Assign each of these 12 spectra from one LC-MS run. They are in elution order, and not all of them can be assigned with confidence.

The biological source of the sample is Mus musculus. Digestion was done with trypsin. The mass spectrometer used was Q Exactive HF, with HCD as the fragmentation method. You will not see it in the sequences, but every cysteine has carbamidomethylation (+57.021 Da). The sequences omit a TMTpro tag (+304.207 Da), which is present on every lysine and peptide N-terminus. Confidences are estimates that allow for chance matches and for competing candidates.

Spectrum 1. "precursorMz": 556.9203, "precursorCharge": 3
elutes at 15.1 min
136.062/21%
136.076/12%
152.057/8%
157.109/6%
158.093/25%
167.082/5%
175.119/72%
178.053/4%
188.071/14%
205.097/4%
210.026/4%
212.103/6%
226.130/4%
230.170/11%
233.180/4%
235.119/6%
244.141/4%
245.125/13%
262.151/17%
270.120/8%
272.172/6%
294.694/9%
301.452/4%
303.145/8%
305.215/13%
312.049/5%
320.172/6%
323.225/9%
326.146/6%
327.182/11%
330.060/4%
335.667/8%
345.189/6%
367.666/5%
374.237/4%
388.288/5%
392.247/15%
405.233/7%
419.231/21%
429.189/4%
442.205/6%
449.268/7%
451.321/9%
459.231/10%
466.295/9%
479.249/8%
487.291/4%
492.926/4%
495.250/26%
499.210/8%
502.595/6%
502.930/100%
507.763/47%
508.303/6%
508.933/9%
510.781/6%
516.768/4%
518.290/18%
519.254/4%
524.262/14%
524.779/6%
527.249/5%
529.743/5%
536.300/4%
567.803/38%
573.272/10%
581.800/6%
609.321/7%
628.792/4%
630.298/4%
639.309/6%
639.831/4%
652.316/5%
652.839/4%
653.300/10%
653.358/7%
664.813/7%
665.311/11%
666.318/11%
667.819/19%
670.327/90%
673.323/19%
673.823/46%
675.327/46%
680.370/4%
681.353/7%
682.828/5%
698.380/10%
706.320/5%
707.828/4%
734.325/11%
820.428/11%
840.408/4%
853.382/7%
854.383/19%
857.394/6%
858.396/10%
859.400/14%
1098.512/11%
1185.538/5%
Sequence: SGS(ph)YRPNNM(ox)SR (99%)
Monoisotopic mass: 1667.7412 Da; Taxon: Mus musculus
Identified fragments: [(136.08, "imm Y"), (157.11, "y1-H2O"), (158.09, "y1-NH3"), (175.12, "y1"), (205.10, "y3 2+"), (244.14, "y2-H2O"), (245.13, "y2-NH3"), (262.15, "y2"), (305.22, "tag ion"), (326.15, "PNN internal"), (335.67, "y6-CH4SO 2+"), (345.19, "y3-CH4SO"), (367.67, "y6 2+"), (392.25, "b1"), (419.23, "b5-H3PO4 2+"), (449.27, "b2"), (459.23, "y4-CH4SO"), (495.25, "y8-CH4SO 2+"), (518.29, "b3-H3PO4"), (524.26, "prec-H3PO4 3+"), (524.78, "b7-H3PO4 2+"), (527.25, "y8 2+"), (573.27, "y5-CH4SO"), (581.80, "b8-H3PO4 2+"), (670.33, "y6-CH4SO"), (681.35, "b4-H3PO4"), (734.33, "y6")]

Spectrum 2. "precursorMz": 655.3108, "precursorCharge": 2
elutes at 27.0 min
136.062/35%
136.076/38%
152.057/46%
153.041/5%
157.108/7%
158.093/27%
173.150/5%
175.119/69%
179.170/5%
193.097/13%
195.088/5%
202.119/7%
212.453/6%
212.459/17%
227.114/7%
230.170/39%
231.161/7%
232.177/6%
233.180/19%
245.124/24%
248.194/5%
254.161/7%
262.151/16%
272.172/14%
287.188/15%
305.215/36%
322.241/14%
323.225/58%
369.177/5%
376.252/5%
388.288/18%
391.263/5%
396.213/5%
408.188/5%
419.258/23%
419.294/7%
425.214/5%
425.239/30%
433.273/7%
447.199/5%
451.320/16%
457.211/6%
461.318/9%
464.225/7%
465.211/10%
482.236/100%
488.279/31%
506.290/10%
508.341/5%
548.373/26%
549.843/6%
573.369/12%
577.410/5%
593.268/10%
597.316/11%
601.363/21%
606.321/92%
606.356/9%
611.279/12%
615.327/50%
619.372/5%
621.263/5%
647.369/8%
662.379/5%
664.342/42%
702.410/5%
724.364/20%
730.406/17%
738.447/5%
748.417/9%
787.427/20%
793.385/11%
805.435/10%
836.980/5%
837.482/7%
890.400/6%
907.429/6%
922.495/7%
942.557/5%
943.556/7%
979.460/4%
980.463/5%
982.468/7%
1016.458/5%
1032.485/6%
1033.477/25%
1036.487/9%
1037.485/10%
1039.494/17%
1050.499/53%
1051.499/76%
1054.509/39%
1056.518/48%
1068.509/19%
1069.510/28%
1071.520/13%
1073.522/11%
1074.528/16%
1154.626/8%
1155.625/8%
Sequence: NS(ph)LEGYSR (99%)
Monoisotopic mass: 1308.6036 Da; Taxon: Mus musculus
Identified fragments: [(136.08, "imm Y"), (157.11, "y1-H2O"), (158.09, "y1-NH3"), (175.12, "y1"), (245.12, "y2-NH3"), (262.15, "y2"), (305.22, "tag ion"), (391.26, "a1"), (408.19, "y3-NH3"), (419.26, "b1"), (425.21, "y3"), (464.23, "y4-H2O"), (465.21, "y4-NH3"), (482.24, "y4"), (488.28, "b2-H3PO4"), (593.27, "y5-H2O"), (601.36, "b3-H3PO4"), (606.32, "prec-H3PO4 2+"), (611.28, "y5"), (724.36, "y6"), (730.41, "b4-H3PO4"), (787.43, "b5-H3PO4"), (793.39, "y7-H3PO4")]

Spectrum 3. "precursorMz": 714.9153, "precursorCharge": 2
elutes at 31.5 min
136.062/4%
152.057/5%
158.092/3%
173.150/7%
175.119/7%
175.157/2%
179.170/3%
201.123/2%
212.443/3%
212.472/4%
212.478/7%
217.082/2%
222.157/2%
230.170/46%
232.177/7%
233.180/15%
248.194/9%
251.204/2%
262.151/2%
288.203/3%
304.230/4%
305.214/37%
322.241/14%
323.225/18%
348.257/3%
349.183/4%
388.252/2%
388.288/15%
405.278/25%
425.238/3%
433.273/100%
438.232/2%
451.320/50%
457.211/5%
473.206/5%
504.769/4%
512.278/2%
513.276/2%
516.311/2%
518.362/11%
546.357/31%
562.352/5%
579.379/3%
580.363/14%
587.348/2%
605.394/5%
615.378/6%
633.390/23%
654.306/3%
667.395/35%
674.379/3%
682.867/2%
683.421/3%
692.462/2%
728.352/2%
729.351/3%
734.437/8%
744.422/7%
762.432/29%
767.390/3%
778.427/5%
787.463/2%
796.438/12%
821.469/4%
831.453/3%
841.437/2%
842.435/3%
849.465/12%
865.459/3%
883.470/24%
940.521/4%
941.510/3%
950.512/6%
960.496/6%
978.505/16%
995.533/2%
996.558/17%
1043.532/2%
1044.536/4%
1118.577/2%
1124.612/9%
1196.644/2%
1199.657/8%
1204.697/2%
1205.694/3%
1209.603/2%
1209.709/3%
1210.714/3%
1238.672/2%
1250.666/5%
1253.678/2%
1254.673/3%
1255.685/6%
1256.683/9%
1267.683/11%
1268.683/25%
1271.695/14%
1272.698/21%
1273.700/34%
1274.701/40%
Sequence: QLSESEK (99%)
Monoisotopic mass: 1427.8117 Da; Taxon: Mus musculus
Identified fragments: [(201.12, "LS internal"), (217.08, "SE internal"), (305.21, "tag ion"), (405.28, "a1"), (433.27, "b1"), (451.32, "y1"), (518.36, "a2"), (546.36, "b2"), (562.35, "y2-H2O"), (580.36, "y2"), (605.39, "a3"), (615.38, "b3-H2O"), (633.39, "b3"), (667.40, "y3"), (734.44, "a4"), (744.42, "b4-H2O"), (762.43, "b4"), (778.43, "y4-H2O"), (796.44, "y4"), (821.47, "a5"), (831.45, "b5-H2O"), (849.47, "b5"), (865.46, "y5-H2O"), (883.47, "y5"), (950.51, "a6"), (960.50, "b6-H2O"), (978.51, "b6"), (996.56, "y6")]

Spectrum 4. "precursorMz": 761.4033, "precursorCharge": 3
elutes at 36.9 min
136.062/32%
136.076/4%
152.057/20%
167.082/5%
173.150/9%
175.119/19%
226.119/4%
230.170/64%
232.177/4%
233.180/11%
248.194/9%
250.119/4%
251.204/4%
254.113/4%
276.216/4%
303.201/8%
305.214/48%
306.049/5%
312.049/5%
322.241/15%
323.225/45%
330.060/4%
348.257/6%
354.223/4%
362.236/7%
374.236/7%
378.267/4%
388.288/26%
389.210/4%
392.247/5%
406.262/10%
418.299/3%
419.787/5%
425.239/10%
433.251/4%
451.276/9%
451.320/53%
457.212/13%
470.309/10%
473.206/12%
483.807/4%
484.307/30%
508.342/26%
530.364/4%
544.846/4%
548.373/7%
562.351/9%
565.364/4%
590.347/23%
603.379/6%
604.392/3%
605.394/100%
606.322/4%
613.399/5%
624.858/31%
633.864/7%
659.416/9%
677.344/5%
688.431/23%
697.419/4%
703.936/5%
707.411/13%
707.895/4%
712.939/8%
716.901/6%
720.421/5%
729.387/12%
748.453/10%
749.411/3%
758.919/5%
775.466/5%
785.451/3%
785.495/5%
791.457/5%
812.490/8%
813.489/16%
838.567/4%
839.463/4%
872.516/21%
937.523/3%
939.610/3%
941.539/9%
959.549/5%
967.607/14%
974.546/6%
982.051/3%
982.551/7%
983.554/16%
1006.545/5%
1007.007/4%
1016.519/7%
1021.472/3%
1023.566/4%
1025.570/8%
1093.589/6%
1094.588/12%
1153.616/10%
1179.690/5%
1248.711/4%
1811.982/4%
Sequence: TKEPDS(ph)PSM(ox)PGK (98%)
Monoisotopic mass: 2281.1847 Da; Taxon: Mus musculus
Identified fragments: [(303.20, "y3 2+"), (305.21, "tag ion"), (378.27, "a1"), (406.26, "b1"), (419.79, "b2 2+"), (451.32, "y1"), (484.31, "b3 2+"), (508.34, "y2"), (590.35, "b5 2+"), (605.39, "y3"), (624.86, "b6-H3PO4 2+"), (688.43, "y4-CH4SO"), (716.90, "b8-H3PO4 2+"), (775.47, "y5-CH4SO"), (838.57, "b2"), (839.46, "y5"), (872.52, "y6-CH4SO"), (939.61, "a3"), (967.61, "b3"), (1179.69, "b5"), (1248.71, "b6-H3PO4")]

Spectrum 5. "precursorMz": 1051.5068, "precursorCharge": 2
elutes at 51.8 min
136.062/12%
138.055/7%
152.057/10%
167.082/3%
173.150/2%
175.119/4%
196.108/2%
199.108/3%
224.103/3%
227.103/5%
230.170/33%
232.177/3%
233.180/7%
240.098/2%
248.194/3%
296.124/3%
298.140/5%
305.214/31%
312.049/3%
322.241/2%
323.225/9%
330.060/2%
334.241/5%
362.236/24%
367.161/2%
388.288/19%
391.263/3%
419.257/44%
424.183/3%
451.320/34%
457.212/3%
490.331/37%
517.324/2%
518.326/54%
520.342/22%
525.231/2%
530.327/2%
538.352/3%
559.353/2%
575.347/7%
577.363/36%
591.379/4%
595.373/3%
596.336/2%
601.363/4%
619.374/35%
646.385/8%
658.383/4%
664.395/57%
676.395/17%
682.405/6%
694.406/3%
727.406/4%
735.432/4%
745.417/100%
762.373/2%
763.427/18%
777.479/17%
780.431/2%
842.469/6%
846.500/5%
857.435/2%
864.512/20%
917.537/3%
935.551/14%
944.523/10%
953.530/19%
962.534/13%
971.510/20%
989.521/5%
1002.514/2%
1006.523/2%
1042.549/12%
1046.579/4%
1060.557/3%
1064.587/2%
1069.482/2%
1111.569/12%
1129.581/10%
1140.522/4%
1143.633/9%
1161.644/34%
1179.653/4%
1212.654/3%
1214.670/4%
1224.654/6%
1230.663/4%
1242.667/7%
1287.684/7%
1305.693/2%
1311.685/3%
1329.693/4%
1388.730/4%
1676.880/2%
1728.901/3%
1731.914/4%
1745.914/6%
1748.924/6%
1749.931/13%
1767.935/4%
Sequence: GGVTGS(ph)PEASISGS(ph)K (85%) or GGVTGS(ph)PEASIS(ph)GSK (15%)
The peaks do not settle the modification site.
Monoisotopic mass: 2100.9991 Da; Taxon: Mus musculus
Identified fragments (top candidate): [(199.11, "PE-CO internal"), (227.10, "PE internal"), (298.14, "PEA internal"), (305.21, "tag ion"), (334.24, "a1"), (362.24, "b1"), (391.26, "a2"), (419.26, "b2"), (451.32, "y1"), (490.33, "a3"), (518.33, "b3"), (520.34, "y2-H3PO4"), (577.36, "y3-H3PO4"), (591.38, "a4"), (601.36, "b4-H2O"), (619.37, "b4"), (658.38, "b5-H2O"), (664.40, "y4-H3PO4"), (676.40, "b5"), (745.42, "b6-H3PO4"), (762.37, "y4"), (777.48, "y5-H3PO4"), (842.47, "b7-H3PO4"), (864.51, "y6-H3PO4"), (935.55, "y7-H3PO4"), (971.51, "b8-H3PO4"), (1002.51, "prec-H3PO4 2+"), (1042.55, "b9-H3PO4"), (1064.59, "y8-H3PO4"), (1069.48, "b8"), (1129.58, "b10-H3PO4"), (1140.52, "b9"), (1161.64, "y9-H3PO4"), (1242.67, "b11-H3PO4"), (1329.69, "b12-H3PO4")]

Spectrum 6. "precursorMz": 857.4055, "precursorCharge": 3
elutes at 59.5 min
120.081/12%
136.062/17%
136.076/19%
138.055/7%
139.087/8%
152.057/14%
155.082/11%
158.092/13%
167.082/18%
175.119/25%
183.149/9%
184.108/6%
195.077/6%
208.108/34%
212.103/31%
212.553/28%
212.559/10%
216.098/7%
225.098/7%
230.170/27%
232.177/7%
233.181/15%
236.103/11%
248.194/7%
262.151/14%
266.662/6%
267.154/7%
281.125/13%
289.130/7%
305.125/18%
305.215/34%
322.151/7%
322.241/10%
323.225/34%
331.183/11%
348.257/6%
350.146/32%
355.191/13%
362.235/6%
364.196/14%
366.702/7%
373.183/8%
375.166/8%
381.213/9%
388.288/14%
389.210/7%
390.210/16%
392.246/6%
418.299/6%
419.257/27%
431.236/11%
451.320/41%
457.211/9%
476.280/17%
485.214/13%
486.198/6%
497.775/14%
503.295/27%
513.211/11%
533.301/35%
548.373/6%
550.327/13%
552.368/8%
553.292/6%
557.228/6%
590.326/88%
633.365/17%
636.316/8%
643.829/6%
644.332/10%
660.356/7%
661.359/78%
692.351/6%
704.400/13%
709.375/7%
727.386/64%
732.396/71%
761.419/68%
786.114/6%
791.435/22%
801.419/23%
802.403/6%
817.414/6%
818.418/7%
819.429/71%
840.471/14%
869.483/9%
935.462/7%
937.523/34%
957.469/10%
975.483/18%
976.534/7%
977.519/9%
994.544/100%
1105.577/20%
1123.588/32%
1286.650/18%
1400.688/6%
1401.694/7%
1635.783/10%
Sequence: NGGQASSS(ph)PNYEGPLHSLQSR (90%) or NGGQASS(ph)SPNYEGPLHSLQSR (10%)
The peaks do not settle the modification site.
Monoisotopic mass: 2569.1883 Da; Taxon: Mus musculus
Identified fragments (top candidate): [(136.08, "imm Y"), (155.08, "GP internal"), (158.09, "y1-NH3"), (175.12, "y1"), (184.11, "PN-CO internal"), (212.10, "PN internal"), (216.10, "QS internal"), (225.10, "HS internal"), (262.15, "y2"), (305.22, "tag ion"), (355.19, "y6-H2O 2+"), (364.20, "y6 2+"), (373.18, "y3-NH3"), (375.17, "PNY internal"), (390.21, "y3"), (419.26, "b1"), (476.28, "b2"), (497.78, "y9 2+"), (503.30, "y4"), (533.30, "b3"), (553.29, "y10-H2O 2+"), (590.33, "y5"), (633.37, "a4"), (643.83, "y11 2+"), (644.33, "b4-NH3"), (661.36, "b4"), (704.40, "a5"), (709.38, "y6-H2O"), (727.39, "y6"), (732.40, "b5"), (791.44, "a6"), (801.42, "b6-H2O"), (802.40, "b6-NH3"), (819.43, "b6"), (840.47, "y7"), (937.52, "y8"), (975.48, "b8-H3PO4"), (976.53, "y9-H2O"), (977.52, "y9-NH3"), (994.54, "y9"), (1105.58, "y10-H2O"), (1123.59, "y10"), (1286.65, "y11"), (1400.69, "y12"), (1401.69, "y12 iso1")]

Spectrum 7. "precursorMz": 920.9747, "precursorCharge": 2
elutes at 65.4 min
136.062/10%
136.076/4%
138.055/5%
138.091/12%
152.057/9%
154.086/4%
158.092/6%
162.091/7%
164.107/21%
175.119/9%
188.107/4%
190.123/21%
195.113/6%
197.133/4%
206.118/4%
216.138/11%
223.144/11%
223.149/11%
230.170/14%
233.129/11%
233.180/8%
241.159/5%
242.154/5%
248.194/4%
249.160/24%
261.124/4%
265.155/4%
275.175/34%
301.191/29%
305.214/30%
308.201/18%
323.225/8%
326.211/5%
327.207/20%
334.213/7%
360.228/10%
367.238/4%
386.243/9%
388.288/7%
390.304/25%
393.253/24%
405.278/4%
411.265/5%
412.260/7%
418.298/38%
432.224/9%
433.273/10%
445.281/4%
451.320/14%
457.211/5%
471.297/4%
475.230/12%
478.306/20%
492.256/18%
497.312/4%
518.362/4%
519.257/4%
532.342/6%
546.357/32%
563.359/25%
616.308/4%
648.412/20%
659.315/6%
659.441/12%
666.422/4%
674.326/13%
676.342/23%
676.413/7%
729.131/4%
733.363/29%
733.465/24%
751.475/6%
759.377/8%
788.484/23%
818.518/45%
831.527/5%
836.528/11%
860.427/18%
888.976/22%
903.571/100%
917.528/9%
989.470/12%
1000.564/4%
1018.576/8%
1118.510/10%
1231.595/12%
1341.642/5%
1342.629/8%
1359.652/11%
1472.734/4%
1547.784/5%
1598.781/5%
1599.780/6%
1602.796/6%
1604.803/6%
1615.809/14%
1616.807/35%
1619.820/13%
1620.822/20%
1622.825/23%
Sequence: LQLEETM(ox)PSPYGR (99%)
Monoisotopic mass: 1839.9361 Da; Taxon: Mus musculus
Identified fragments: [(136.08, "imm Y"), (158.09, "y1-NH3"), (175.12, "y1"), (305.21, "tag ion"), (390.30, "a1"), (418.30, "b1"), (475.23, "y4-NH3"), (492.26, "y4"), (518.36, "a2"), (546.36, "b2"), (659.32, "y6-NH3"), (659.44, "b3"), (676.34, "y6"), (759.38, "y7-CH4SO"), (788.48, "b4"), (860.43, "y8-CH4SO"), (888.98, "prec-CH4SO 2+"), (917.53, "b5"), (989.47, "y9-CH4SO"), (1000.56, "b6-H2O"), (1018.58, "b6"), (1118.51, "y10-CH4SO"), (1231.60, "y11-CH4SO"), (1359.65, "y12-CH4SO")]

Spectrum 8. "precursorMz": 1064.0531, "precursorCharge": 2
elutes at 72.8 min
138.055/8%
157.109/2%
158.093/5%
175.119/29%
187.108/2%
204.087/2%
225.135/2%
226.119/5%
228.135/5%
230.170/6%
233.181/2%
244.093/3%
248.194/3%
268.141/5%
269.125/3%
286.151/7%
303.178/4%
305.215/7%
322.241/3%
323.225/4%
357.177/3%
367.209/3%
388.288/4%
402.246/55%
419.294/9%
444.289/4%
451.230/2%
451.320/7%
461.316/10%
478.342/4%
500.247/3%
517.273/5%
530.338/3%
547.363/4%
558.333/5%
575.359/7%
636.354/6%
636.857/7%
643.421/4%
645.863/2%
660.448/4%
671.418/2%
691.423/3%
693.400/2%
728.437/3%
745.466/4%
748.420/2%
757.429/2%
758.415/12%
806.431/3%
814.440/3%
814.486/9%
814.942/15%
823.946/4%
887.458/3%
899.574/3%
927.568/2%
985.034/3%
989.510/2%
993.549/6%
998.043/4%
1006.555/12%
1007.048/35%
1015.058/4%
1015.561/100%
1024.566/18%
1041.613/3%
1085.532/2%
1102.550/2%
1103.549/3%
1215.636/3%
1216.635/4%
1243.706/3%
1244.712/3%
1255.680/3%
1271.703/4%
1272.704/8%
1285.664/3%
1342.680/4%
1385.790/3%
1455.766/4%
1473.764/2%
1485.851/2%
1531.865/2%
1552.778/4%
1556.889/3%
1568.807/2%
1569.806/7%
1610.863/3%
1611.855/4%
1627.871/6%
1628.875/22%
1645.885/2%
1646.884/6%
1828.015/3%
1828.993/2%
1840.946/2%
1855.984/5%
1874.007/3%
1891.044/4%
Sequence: RNLGS(ph)INTELQDVQR (99%)
Monoisotopic mass: 2126.0806 Da; Taxon: Mus musculus
Identified fragments: [(157.11, "y1-H2O"), (158.09, "y1-NH3"), (175.12, "y1"), (286.15, "y2-NH3"), (303.18, "y2"), (305.22, "tag ion"), (357.18, "LQD internal"), (402.25, "y3"), (461.32, "b1"), (500.25, "y4-NH3"), (517.27, "y4"), (547.36, "a2"), (558.33, "b2-NH3"), (575.36, "b2"), (636.35, "b9-H3PO4 2+"), (636.86, "b9-H3PO4 2+ iso1"), (660.45, "a3"), (671.42, "b3-NH3"), (728.44, "b4-NH3"), (745.47, "b4"), (758.42, "y6"), (814.44, "b12-H3PO4 2+"), (814.49, "b5-H3PO4"), (887.46, "y7"), (927.57, "b6-H3PO4"), (1015.06, "prec-H3PO4 2+"), (1041.61, "b7-H3PO4"), (1085.53, "y9-NH3"), (1102.55, "y9"), (1103.55, "y9 iso1"), (1215.64, "y10"), (1271.70, "b9-H3PO4"), (1568.81, "y14-H3PO4"), (1627.87, "b12-H3PO4")]

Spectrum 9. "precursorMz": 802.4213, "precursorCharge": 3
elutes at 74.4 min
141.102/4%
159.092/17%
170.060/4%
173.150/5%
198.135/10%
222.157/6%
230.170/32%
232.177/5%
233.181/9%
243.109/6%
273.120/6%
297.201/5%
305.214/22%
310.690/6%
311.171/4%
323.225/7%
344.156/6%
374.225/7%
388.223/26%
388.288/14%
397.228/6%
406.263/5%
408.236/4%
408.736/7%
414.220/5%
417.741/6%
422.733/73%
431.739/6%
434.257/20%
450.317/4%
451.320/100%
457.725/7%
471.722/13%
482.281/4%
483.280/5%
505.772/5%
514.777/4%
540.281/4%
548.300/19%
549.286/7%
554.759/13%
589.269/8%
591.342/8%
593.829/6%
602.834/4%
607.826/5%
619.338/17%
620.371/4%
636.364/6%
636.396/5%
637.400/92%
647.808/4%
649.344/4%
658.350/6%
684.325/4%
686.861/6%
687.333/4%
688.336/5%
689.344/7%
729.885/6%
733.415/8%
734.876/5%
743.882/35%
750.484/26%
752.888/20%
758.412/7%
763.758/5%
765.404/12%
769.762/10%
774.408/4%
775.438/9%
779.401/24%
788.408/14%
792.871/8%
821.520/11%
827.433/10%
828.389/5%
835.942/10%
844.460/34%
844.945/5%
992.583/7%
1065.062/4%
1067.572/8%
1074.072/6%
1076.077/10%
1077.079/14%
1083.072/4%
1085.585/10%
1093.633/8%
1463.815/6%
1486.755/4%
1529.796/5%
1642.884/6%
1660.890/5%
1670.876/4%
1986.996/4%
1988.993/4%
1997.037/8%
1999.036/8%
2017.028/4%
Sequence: ENARS(ph)PSSVTGNALWK (99%)
Monoisotopic mass: 2404.2397 Da; Taxon: Mus musculus
Identified fragments: [(159.09, "imm W"), (243.11, "GNA internal"), (273.12, "TGN internal"), (305.21, "tag ion"), (310.69, "y2-NH3 2+"), (344.16, "TGNA internal"), (388.22, "b4 2+"), (406.26, "a1"), (422.73, "b5-H3PO4 2+"), (434.26, "b1"), (451.32, "y1"), (471.72, "b5 2+"), (514.78, "b7-H3PO4 2+"), (548.30, "b2"), (554.76, "b7-H2O 2+"), (591.34, "a3"), (607.83, "b9-H3PO4 2+"), (619.34, "b3"), (620.37, "y2-NH3"), (637.40, "y2"), (647.81, "b9-H2O 2+"), (658.35, "b10-H3PO4 2+"), (686.86, "b11-H3PO4 2+"), (743.88, "b12-H3PO4 2+"), (750.48, "y3"), (758.41, "b4-NH3"), (769.76, "prec-H3PO4 3+"), (775.44, "b4"), (779.40, "b13-H3PO4 2+"), (792.87, "b12 2+"), (821.52, "y4"), (828.39, "b13 2+"), (835.94, "b14-H3PO4 2+"), (844.46, "b5-H3PO4"), (992.58, "y6"), (1093.63, "y7"), (1463.82, "y11"), (1486.76, "b12-H3PO4"), (1670.88, "b14-H3PO4")]

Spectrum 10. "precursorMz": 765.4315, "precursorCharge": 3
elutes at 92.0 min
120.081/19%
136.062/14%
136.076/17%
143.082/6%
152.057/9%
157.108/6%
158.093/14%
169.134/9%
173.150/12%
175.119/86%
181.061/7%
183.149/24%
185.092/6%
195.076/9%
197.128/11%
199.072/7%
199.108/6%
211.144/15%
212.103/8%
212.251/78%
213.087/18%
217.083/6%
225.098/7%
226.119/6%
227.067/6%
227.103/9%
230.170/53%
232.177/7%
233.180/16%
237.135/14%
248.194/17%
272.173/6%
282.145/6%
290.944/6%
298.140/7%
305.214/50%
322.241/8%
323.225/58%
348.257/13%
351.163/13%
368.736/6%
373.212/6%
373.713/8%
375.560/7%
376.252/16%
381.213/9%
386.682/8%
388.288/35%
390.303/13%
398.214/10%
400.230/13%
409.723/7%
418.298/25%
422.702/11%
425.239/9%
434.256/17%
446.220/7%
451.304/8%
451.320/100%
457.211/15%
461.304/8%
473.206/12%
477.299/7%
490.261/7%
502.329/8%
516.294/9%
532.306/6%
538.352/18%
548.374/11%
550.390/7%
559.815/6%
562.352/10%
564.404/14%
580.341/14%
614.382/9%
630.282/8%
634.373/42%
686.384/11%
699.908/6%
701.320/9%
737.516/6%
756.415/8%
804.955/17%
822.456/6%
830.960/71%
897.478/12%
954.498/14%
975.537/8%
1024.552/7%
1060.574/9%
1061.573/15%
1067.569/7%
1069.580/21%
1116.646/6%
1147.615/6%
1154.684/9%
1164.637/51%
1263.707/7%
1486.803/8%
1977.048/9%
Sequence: ITDSGPRVPIGPNPVLSDR (99%)
Monoisotopic mass: 2293.2715 Da
Identified fragments: [(157.11, "y1-H2O"), (158.09, "y1-NH3"), (175.12, "y1"), (305.21, "tag ion"), (390.30, "a1"), (398.21, "SGPR internal"), (418.30, "b1"), (490.26, "y4"), (516.29, "b7 2+"), (634.37, "b3"), (686.38, "y6"), (804.96, "b13 2+"), (830.96, "y16 2+"), (897.48, "y8"), (954.50, "y9"), (1147.62, "y11-NH3"), (1164.64, "y11"), (1263.71, "y12")]

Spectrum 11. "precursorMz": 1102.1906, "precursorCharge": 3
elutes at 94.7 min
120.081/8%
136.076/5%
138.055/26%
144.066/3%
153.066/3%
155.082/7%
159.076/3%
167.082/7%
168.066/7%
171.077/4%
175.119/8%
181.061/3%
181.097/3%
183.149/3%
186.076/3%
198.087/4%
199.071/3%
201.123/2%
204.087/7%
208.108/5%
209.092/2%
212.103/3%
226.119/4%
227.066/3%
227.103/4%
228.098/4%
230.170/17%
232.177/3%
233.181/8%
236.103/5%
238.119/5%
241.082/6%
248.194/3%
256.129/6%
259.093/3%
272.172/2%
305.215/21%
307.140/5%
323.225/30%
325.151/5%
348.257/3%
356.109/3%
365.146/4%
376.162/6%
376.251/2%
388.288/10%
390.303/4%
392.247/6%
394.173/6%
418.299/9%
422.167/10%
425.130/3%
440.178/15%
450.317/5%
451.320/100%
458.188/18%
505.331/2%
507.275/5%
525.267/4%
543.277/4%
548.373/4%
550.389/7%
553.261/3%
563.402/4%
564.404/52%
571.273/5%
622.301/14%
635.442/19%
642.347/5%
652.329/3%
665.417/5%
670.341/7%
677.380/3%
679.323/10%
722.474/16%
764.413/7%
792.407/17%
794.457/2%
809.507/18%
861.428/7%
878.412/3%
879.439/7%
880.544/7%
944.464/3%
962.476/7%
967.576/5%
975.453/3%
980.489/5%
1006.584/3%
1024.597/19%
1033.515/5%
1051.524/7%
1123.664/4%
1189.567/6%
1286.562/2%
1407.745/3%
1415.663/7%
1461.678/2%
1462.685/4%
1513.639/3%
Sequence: SDDGLSTAS(ph)S(ph)PEPGTSDLVGSASSALK (65%) or SDDGLSTASS(ph)PEPGTS(ph)DLVGSASSALK (15%) or SDDGLSTASS(ph)PEPGT(ph)SDLVGSASSALK (10%)
The peaks do not settle the modification site.
Taxon: Mus musculus
Identified fragments (top candidate): [(155.08, "PG internal"), (159.08, "GT internal"), (201.12, "LS internal"), (209.09, "PE-H2O internal"), (227.10, "PE internal"), (238.12, "PGT-H2O internal"), (256.13, "PGT internal"), (305.22, "tag ion"), (392.25, "b1"), (451.32, "y1"), (458.19, "PGTSD internal"), (507.28, "b2"), (564.40, "y2"), (571.27, "PGTSDL internal"), (622.30, "b3"), (635.44, "y3"), (679.32, "b4"), (722.47, "y4"), (764.41, "a5"), (792.41, "b5"), (809.51, "y5"), (861.43, "b6-H2O"), (879.44, "b6"), (880.54, "y6"), (962.48, "b7-H2O"), (967.58, "y7"), (980.49, "b7"), (1006.58, "y8-H2O"), (1024.60, "y8"), (1033.52, "b8-H2O"), (1051.52, "b8"), (1123.66, "y9"), (1513.64, "b12-H3PO4")]

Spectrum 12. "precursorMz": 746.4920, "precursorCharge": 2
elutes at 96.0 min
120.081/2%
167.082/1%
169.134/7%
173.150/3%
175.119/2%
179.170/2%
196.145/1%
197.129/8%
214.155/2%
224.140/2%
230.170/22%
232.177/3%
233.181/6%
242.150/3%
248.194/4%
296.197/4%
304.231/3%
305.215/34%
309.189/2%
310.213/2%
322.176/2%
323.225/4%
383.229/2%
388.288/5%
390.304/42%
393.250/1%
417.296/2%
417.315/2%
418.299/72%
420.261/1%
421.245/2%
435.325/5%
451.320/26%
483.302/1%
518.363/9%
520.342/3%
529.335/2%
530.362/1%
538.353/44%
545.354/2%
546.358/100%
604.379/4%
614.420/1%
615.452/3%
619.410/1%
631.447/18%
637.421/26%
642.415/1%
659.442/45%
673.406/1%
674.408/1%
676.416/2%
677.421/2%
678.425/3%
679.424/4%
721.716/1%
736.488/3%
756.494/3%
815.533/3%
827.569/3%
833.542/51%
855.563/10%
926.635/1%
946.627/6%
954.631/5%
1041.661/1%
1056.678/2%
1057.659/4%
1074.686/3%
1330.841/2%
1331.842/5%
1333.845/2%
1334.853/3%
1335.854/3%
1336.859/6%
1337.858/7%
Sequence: IQLPVVSK (99%)
Monoisotopic mass: 1490.9681 Da; Taxon: Mus musculus
Identified fragments: [(169.13, "PV-CO internal"), (197.13, "PV internal"), (214.16, "QL-CO internal"), (242.15, "QL internal"), (296.20, "PVV internal"), (305.22, "tag ion"), (310.21, "LPV internal"), (383.23, "PVVS internal"), (390.30, "a1"), (418.30, "b1"), (451.32, "y1"), (518.36, "a2"), (520.34, "y2-H2O"), (529.34, "b2-NH3"), (538.35, "y2"), (546.36, "b2"), (619.41, "y3-H2O"), (631.45, "a3"), (637.42, "y3"), (642.42, "b3-NH3"), (659.44, "b3"), (736.49, "y4"), (756.49, "b4"), (815.53, "y5-H2O"), (827.57, "a5"), (833.54, "y5"), (855.56, "b5"), (926.64, "a6"), (946.63, "y6"), (954.63, "b6"), (1041.66, "b7"), (1056.68, "y7-H2O"), (1057.66, "y7-NH3"), (1074.69, "y7")]